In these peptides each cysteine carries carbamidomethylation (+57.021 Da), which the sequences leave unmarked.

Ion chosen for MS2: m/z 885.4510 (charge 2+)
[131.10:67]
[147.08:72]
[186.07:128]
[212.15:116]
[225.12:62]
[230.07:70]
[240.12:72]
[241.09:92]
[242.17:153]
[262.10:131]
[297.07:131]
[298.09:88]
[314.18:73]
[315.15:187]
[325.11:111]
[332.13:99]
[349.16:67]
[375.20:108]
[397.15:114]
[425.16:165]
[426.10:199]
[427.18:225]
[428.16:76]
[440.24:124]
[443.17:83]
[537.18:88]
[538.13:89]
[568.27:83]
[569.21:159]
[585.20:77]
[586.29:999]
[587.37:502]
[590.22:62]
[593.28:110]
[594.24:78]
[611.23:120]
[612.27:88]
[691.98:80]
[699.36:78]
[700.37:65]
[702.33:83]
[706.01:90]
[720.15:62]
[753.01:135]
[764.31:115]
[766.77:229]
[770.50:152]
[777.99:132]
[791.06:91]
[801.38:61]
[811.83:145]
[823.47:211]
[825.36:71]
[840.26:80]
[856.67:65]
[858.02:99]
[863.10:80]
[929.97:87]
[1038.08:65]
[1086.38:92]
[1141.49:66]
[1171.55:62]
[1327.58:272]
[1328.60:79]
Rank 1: QEGQPTVETTIPNLDK 90%
Theoretical neutral mass: 1768.8843 Da; Error: +1.8 ppm; Matched intensity: 43%; Bond coverage: 7 of 15; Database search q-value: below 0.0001; Protein: Sulfite reductase [ferredoxin] (Tery_3544, Q10YP3); Protein's organism: Trichodesmium erythraeum; Measured neutral mass: 1768.887 Da; Order not shown by the fragments: Q1-G3, P5-T10, P12-N13
Peak annotations:
[131.10:67] "none"
[147.08:72] "y1"
[186.07:128] "none"
[212.15:116] "none"
[225.12:62] "none"
[230.07:70] "a2"
[240.12:72] "b2-H2O"
[241.09:92] "b2-NH3"
[242.17:153] "none"
[262.10:131] "y2"
[297.07:131] "b3-H2O"
[298.09:88] "none"
[314.18:73] "none"
[315.15:187] "b3"
[325.11:111] "none"
[332.13:99] "none"
[349.16:67] "none"
[375.20:108] "y3"
[397.15:114] "none"
[425.16:165] "b4-H2O"
[426.10:199] "b4-NH3"
[427.18:225] "none"
[428.16:76] "none"
[440.24:124] "none"
[443.17:83] "b4"
[537.18:88] "none"
[538.13:89] "none"
[568.27:83] "y5-H2O"
[569.21:159] "y5-NH3"
[585.20:77] "none"
[586.29:999] "y5"
[587.37:502] "y5 13C"
[590.22:62] "none"
[593.28:110] "none"
[594.24:78] "none"
[611.23:120] "none"
[612.27:88] "none"
[691.98:80] "none"
[699.36:78] "y6"
[700.37:65] "none"
[702.33:83] "none"
[706.01:90] "none"
[720.15:62] "none"
[753.01:135] "none"
[764.31:115] "none"
[766.77:229] "none"
[770.50:152] "none"
[777.99:132] "none"
[791.06:91] "none"
[801.38:61] "none"
[811.83:145] "none"
[823.47:211] "none"
[825.36:71] "none"
[840.26:80] "none"
[856.67:65] "none"
[858.02:99] "none"
[863.10:80] "none"
[929.97:87] "none"
[1038.08:65] "none"
[1086.38:92] "none"
[1141.49:66] "none"
[1171.55:62] "none"
[1327.58:272] "y12"
[1328.60:79] "y12 13C"

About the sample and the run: Source species: Trichodesmium erythraeum IMS101. The sample: strain: IMS101. Digestion was done with trypsin. Note that the instrument was Orbitrap Fusion. MS2 resolution: low (0.5 m/z tolerance).